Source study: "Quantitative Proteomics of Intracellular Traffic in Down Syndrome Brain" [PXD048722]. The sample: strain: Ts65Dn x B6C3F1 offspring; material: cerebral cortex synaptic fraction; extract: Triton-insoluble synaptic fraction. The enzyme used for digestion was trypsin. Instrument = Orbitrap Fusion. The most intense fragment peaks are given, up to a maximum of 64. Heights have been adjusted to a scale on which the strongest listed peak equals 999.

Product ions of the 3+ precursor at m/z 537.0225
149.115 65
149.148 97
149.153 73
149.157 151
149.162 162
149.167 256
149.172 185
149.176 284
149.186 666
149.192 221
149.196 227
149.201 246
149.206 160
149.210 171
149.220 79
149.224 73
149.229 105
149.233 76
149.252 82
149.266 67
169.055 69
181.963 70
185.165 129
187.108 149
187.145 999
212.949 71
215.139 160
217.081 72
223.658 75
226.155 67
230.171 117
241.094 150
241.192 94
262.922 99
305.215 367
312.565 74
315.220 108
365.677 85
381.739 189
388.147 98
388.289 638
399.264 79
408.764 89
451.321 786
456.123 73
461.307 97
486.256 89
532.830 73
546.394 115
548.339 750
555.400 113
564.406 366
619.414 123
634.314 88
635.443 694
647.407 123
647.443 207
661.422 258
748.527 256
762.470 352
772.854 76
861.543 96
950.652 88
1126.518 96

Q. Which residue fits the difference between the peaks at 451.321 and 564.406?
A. The interval measures 113.085 and matches leucine or isoleucine (L/I), residue mass 113.084.

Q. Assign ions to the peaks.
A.
mz,ion
187.145,a_2+
215.139,b_2+
305.215,cleaved tag
315.220,b_3-H2O++
381.739,b_4++
451.321,y_1+
546.394,y_2-H2O+
564.406,y_2+
635.443,y_3+
647.407,internal-K[+304.2071]DV
647.443,b_3+
661.422,internal-LK[+304.2071]D
748.527,y_4+
762.470,b_4+
861.543,b_5+

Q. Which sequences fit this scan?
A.
1. TLK[+304.2071]DVIALK[+304.2071]	almost certain